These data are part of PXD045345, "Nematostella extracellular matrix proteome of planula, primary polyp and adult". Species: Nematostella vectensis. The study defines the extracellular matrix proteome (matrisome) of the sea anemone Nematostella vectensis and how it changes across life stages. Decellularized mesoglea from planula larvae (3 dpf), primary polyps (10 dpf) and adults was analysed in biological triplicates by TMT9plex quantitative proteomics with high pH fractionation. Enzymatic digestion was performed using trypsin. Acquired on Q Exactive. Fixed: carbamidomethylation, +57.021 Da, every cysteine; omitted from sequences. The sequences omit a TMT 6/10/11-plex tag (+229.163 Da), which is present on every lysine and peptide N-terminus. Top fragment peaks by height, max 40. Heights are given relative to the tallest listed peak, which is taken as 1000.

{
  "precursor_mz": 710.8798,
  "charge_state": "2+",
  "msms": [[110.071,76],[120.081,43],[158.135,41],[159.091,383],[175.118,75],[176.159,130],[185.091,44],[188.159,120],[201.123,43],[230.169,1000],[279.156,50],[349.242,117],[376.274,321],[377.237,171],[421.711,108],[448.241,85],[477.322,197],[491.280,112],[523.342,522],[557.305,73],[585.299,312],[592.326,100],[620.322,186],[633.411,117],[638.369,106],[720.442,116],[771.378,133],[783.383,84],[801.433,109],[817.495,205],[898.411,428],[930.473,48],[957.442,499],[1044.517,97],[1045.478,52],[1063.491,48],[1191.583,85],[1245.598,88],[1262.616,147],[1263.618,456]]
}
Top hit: FNEYDFK
Confidence: 99%
Cleavages seen: 6 of 6
Protein match: Fibronectin type-III domain-containing protein (NEMVEDRAFT_v1g240570, A7RTI0)
Taxon: Nematostella vectensis
Measured neutral mass: 1419.745 Da
Order not fixed by the main ion series: none
Explained peaks:
mz,ion
120.08,imm(F)
230.17,tag ion
349.24,a1+
376.27,y1+
377.24,b1+
491.28,b2+
523.34,y2+
592.33,a3+
620.32,b3+
638.37,y3+
783.38,b4+
801.43,y4+
898.41,b5+
930.47,y5+
1044.52,y6+
1045.48,b6+